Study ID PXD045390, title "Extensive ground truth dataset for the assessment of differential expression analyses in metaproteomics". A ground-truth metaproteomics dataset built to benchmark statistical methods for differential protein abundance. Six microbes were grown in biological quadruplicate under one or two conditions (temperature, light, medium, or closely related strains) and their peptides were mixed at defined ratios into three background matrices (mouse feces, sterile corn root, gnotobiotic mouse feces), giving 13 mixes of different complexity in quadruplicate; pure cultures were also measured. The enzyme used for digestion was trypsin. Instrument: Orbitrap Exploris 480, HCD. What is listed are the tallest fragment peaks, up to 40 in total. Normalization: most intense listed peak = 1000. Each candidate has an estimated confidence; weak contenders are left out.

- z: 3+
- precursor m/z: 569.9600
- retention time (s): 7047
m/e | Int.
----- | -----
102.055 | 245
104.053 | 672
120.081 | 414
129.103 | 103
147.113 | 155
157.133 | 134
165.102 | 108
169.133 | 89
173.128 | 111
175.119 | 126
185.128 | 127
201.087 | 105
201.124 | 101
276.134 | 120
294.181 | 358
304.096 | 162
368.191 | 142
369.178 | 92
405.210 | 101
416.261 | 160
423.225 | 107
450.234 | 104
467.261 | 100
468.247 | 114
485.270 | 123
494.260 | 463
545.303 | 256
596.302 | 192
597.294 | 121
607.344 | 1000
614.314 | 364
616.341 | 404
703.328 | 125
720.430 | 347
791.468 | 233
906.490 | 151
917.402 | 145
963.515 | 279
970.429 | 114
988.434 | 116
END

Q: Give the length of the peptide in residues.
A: It has 16 residues.

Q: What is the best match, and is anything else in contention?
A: QVGTVEMGDAILAEFK [firm, 99%]

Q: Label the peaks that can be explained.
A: {"y1": 147.11, "y2": 294.18, "y3": 423.23, "y4": 494.26, "y5": 607.34, "y6": 720.43, "y7": 791.47, "y8": 906.49, "y9": 963.52, "b5": 485.27, "b6": 614.31, "b9": 917.40, "b10": 988.43, "y1-18": 129.10, "y3-18": 405.21, "b4-18": 368.19, "b4-17": 369.18, "b5-18": 467.26, "b5-17": 468.25, "b6-18": 596.30, "b10-18": 970.43, "internal AI-28": 157.13, "internal TV-28": 173.13, "internal AI": 185.13, "internal AE": 201.09, "internal TV": 201.12, "internal MGD": 304.10, "immonium E": 102.06, "immonium M": 104.05, "immonium F": 120.08}

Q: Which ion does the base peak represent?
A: The ion at m/z 607.344 is y5, corresponding to the last 5 residues (LAEFK), charge 1+.

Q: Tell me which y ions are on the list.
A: y1, y2, y3, y4, y5, y6, y7, y8 and y9.